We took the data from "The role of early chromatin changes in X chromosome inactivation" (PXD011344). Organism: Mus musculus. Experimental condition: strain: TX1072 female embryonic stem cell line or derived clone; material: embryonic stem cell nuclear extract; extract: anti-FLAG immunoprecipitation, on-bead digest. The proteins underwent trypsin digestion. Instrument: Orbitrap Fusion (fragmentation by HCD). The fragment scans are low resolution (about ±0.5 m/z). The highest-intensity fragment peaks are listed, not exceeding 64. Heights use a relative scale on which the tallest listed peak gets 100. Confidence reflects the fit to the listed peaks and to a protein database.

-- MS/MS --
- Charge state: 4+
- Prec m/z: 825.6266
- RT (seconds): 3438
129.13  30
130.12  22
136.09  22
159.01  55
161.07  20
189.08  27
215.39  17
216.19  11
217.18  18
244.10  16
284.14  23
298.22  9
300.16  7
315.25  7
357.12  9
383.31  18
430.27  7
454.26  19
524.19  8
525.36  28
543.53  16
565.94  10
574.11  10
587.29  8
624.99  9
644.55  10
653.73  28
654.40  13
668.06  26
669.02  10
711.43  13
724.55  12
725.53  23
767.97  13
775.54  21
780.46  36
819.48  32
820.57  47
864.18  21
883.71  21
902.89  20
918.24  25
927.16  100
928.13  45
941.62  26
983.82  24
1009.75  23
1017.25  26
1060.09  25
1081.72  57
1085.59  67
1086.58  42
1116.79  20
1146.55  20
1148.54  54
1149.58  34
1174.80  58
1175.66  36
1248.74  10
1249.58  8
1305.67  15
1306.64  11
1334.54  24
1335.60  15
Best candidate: TSITDSREEEWLSESEDGYGSTDSLAAHVK [near certain, 99%]
Mods: none | Chemical formula: C138H211N37O57 | Calculated monoisotopic mass: 3298.4750 Da | Share of listed intensity explained: 53% | Protein: Centrosome-associated protein ALMS1 (Alms1, Q8K4E0) | Protein positions: 1611-1640 | Taxon: Mus musculus
Peak annotations:
y1-18 129.13
imm(Y) 136.09
imm(W) 159.01
a2 161.07
b2 189.08
b3-18 284.14
y3 383.31
y4 454.26
y5 525.36
y11^2 543.53
b6-18 587.29
y12^2 624.99
b11^2 668.06
b12^2 724.55
y7 725.53
b13^2 767.97
y15^2 775.54
y17^2 883.71
y18^2 927.16
y9 941.62
y19^2 983.82
y11 1085.59
y11 isotope 1086.58
b10 1148.54
b10 isotope 1149.58
y12 1248.74
y12 isotope 1249.58
y13 1305.67
b11 1334.54
b11 isotope 1335.60